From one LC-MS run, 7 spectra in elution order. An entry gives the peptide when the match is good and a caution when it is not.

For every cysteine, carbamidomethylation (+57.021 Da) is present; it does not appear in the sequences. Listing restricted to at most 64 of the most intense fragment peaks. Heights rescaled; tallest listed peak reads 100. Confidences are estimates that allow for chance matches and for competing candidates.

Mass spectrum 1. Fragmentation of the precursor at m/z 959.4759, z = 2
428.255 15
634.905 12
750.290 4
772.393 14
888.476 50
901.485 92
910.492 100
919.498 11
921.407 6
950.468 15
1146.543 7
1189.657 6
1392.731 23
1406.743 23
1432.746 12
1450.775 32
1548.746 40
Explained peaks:
| m/z | ion |
|---|---|
| 428.26 | y4 |
| 772.39 | b8 |
| 910.49 | precursor-H3PO4++ |
| 921.41 | y8 |
| 950.47 | precursor-H2O++ |
| 1146.54 | y10 |
| 1392.73 | b14-H3PO4 |
| 1450.78 | y14-H3PO4 |
| 1548.75 | y14 |
Ranked matches:
  SGPKPFSAPKPQTS(+79.97)PSPK (low, 55%)

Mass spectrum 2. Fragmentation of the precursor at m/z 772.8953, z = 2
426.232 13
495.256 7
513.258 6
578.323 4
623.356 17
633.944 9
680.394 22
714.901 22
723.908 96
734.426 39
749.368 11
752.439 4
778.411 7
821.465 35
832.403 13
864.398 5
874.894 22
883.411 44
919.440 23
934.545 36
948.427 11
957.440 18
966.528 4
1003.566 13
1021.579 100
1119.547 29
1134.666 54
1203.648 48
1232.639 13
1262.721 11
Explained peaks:
| m/z | ion |
|---|---|
| 426.23 | b4 |
| 495.26 | b5-H2O |
| 513.26 | b5 |
| 680.39 | y13-H3PO4++ |
| 723.91 | precursor-H3PO4++ |
| 734.43 | y7-H3PO4 |
| 821.47 | y8-H3PO4 |
| 832.40 | y7 |
| 919.44 | y8 |
| 934.55 | y9-H3PO4 |
| 966.53 | b9 |
| 1021.58 | y10-H3PO4 |
| 1119.55 | y10 |
| 1134.67 | y11-H3PO4 |
| 1203.65 | b12-H3PO4 |
| 1232.64 | y11 |
| 1262.72 | y12-H3PO4 |
Ranked matches:
  SPQLSLSPRPAS(+79.97)PK (very high, 98%)
Modified residues: phosphorylation on S12

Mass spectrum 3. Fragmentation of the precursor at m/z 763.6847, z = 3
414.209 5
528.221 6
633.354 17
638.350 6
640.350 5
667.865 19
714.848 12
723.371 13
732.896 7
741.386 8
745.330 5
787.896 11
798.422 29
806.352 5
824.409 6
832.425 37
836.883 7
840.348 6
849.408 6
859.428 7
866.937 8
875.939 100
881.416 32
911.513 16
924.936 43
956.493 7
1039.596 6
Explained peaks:
| m/z | ion |
|---|---|
| 528.22 | b5 |
| 633.35 | y11++ |
| 640.35 | y5 |
| 667.87 | y12-H3PO4++ |
| 741.39 | y6 |
| 798.42 | y7 |
| 832.43 | y15-H3PO4++ |
| 836.88 | y14-H2O++ |
| 875.94 | y16-H3PO4++ |
| 881.42 | y15++ |
| 911.51 | y8 |
| 924.94 | y16++ |
| 1039.60 | y9 |
Ranked matches:
  (-17.03)-QSELSAEES(+79.97)PEKLGTSQLHR (high, 90%)
Modified residues: cyclisation to pyroglutamate on the N-terminus and phosphorylation on S9

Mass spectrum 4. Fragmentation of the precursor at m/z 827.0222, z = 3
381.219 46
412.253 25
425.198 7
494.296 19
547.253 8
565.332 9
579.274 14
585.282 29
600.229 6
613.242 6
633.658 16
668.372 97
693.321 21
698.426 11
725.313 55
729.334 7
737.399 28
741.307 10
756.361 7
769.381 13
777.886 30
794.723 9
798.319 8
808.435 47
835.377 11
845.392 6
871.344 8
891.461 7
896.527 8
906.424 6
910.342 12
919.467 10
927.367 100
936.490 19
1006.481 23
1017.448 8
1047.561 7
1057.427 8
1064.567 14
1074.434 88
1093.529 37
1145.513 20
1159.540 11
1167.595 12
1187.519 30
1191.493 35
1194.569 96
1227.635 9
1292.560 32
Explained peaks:
| m/z | ion |
|---|---|
| 381.22 | y3 |
| 494.30 | y4 |
| 547.25 | y10-H3PO4++ |
| 565.33 | y5 |
| 613.24 | b5 |
| 741.31 | b6 |
| 798.32 | b7 |
| 891.46 | y8-H3PO4 |
| 910.34 | b8-NH3 |
| 927.37 | b8 |
| 1006.48 | y9-H3PO4 |
| 1074.43 | b9 |
| 1093.53 | y10-H3PO4 |
| 1187.52 | b10 |
| 1191.49 | y10 |
| 1194.57 | y11-H3PO4 |
| 1292.56 | y11 |
Ranked matches:
  MHETNQGEFITSDS(+79.97)QEALFSK (high, 95%)
Modified residues: phosphorylation on S14

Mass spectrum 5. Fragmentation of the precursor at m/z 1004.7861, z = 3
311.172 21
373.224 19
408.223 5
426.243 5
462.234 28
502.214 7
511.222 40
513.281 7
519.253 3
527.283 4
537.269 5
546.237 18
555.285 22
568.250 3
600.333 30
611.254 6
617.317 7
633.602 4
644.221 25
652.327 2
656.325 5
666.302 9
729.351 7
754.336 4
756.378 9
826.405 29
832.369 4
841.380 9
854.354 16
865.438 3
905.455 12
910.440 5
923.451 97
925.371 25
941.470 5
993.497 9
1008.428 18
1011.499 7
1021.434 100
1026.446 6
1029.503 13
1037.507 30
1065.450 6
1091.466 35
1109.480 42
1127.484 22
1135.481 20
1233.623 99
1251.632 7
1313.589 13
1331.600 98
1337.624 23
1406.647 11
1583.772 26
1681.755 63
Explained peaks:
| m/z | ion |
|---|---|
| 311.17 | int. PVN |
| 373.22 | y3 |
| 408.22 | int. PVNP |
| 462.23 | y9-H3PO4++ |
| 502.21 | y9-H2O++ |
| 511.22 | y9++ |
| 513.28 | y5-H3PO4 |
| 519.25 | y10-H3PO4++ |
| 546.24 | b6-H3PO4 |
| 568.25 | y10++ |
| 611.25 | y5 |
| 617.32 | y12-H3PO4++ |
| 644.22 | b6 |
| 652.33 | int. PLSQEP |
| 666.30 | y12++ |
| 729.35 | y7-H3PO4 |
| 756.38 | b8-H3PO4 |
| 826.41 | y8-H3PO4 |
| 832.37 | b16-H2O++ |
| 841.38 | b16++ |
| 854.35 | b8 |
| 923.45 | y9-H3PO4 |
| 1008.43 | b10-H2O |
| 1021.43 | y9 |
| 1026.45 | b10 |
| 1029.50 | b11-H3PO4 |
| 1037.51 | y10-H3PO4 |
| 1109.48 | b11-H2O |
| 1127.48 | b11 |
| 1135.48 | y10 |
| 1233.62 | y12-H3PO4 |
| 1313.59 | y12-H2O |
| 1331.60 | y12 |
| 1337.62 | b13 |
| 1406.65 | b14-H2O |
| 1583.77 | b16-H3PO4 |
| 1681.76 | b16 |
Ranked matches:
  HGGS(+79.97)PQPLATTPLSQEPVNPPSEAS(+79.97)PTR (high, 90%)
Modified residues: phosphorylation on S4 and phosphorylation on S25

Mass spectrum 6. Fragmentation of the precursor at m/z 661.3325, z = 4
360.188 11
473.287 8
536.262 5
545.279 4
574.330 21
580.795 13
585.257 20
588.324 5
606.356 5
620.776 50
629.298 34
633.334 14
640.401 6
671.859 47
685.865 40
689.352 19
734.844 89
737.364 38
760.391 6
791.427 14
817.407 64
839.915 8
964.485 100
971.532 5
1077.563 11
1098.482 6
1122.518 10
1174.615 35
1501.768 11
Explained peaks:
| m/z | ion |
|---|---|
| 473.29 | y4 |
| 545.28 | b10-H3PO4++ |
| 574.33 | y5 |
| 580.80 | b11-H3PO4++ |
| 585.26 | b10-H2O++ |
| 620.78 | b11-H2O++ |
| 685.87 | b13-H3PO4++ |
| 689.35 | y6 |
| 734.84 | b13++ |
| 737.36 | b6-H3PO4 |
| 760.39 | y7 |
| 817.41 | y8 |
| 839.92 | b15++ |
| 964.49 | y9 |
| 1077.56 | y10 |
| 1174.62 | y11 |
Ranked matches:
  RREPES(+79.97)PPASAPIPLFGADTIGQR (moderate, 80%)
  RREPESPPAS(+79.97)APIPLFGADTIGQR (very low, 10%)
The peaks do not settle the modification site.

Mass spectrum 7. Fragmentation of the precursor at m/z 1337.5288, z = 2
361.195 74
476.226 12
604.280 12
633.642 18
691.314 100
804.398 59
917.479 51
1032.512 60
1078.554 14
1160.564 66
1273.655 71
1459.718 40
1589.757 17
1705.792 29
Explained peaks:
| m/z | ion |
|---|---|
| 361.20 | y2 |
| 476.23 | y3 |
| 604.28 | y4 |
| 691.31 | y5 |
| 804.40 | y6 |
| 917.48 | y7 |
| 1032.51 | y8 |
| 1160.56 | y9 |
| 1273.66 | y10 |
| 1459.72 | y12 |
Ranked matches:
  EEENADS(+79.97)DDEGELQDLLSQDWR as its M+1 isotope (high, 90%)
Modified residues: phosphorylation on S7

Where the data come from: The analysed material came from Homo sapiens. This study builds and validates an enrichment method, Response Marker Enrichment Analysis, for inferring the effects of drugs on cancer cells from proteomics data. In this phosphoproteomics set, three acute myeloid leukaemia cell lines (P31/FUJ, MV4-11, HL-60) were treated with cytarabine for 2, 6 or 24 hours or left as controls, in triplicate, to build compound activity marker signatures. The sample: strain: MV4-11; material: acute myeloid leukaemia cell line cells; health: acute myeloid leukaemia; extract: phosphopeptide enrichment (TiO2). Enzyme used for proteolysis: trypsin. Instrument = Q Exactive.